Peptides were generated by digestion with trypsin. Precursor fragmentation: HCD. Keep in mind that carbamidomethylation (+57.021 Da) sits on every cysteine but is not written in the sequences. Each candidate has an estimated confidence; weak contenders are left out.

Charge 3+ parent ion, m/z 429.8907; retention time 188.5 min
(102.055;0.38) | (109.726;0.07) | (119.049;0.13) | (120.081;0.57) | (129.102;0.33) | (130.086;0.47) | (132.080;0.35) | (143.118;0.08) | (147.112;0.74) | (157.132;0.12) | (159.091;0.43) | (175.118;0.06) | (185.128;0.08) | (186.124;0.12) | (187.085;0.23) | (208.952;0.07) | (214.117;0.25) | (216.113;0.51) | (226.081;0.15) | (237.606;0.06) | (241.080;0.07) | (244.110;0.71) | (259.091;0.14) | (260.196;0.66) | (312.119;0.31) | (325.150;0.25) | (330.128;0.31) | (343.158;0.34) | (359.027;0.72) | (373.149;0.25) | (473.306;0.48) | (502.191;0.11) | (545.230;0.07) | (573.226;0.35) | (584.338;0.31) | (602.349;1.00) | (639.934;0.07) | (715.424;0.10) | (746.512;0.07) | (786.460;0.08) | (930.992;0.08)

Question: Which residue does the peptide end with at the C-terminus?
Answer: Lysine (K).

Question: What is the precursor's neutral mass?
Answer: In daltons, 1286.650, from (m/z − 1.00728) × 3.

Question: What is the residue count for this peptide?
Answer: Length: 11 residues.

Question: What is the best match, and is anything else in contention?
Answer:
- GWEEALENVIK | secure

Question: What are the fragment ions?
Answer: immonium E = 102.06; y1-H2O = 129.10; y1-NH3 = 130.09; y1 = 147.11; int. AL-CO = 157.13; immonium W = 159.09; int. AL = 185.13; int. NV-CO = 186.12; int. NV = 214.12; a2 = 216.11; int. EE-H2O = 241.08; b2 = 244.11; int. EE = 259.09; y2 = 260.20; int. EEA-H2O = 312.12; int. ENV-H2O = 325.15; int. EEA = 330.13; int. ENV = 343.16; b3 = 373.15; y4 = 473.31; b4 = 502.19; a5 = 545.23; b5 = 573.23; y5-H2O = 584.34; y5 = 602.35

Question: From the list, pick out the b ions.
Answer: b2, b3, b4 and b5.

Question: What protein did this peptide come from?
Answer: HEAT repeat-containing protein 1 (HEATR1, Q9H583), residues 639 to 649.

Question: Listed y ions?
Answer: y1, y2, y4 and y5.

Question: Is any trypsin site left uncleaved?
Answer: No, none.